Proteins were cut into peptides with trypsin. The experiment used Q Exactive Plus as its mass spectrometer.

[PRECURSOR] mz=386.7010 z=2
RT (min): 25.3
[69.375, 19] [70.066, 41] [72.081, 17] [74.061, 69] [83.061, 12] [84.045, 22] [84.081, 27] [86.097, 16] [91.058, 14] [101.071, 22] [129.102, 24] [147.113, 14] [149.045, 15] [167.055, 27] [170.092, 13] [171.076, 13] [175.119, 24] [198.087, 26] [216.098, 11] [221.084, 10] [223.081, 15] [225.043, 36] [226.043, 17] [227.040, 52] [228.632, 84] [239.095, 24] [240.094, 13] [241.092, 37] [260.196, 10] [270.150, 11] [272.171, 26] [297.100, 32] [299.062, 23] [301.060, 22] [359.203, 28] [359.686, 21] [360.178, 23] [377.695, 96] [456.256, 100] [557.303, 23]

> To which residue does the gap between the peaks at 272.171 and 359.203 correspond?
Observed 87.032, residue mass 87.032, matched to serine (S).

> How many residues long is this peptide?
A total of 7 residues.

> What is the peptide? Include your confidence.
1) QSTPSPR (confidence 98%)

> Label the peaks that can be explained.
immonium P: 70.066
immonium T: 74.061
immonium Q-NH3: 84.045
a_1: 101.071
y_1: 175.119
b_2-H2O: 198.087
b_2: 216.098
y_4++: 228.632
y_5-H2O++: 270.150
y_2: 272.171
y_3: 359.203
parent-H2O++: 377.695
y_4: 456.256
y_5: 557.303

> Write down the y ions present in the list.
y1, y2, y3, y4 and y5.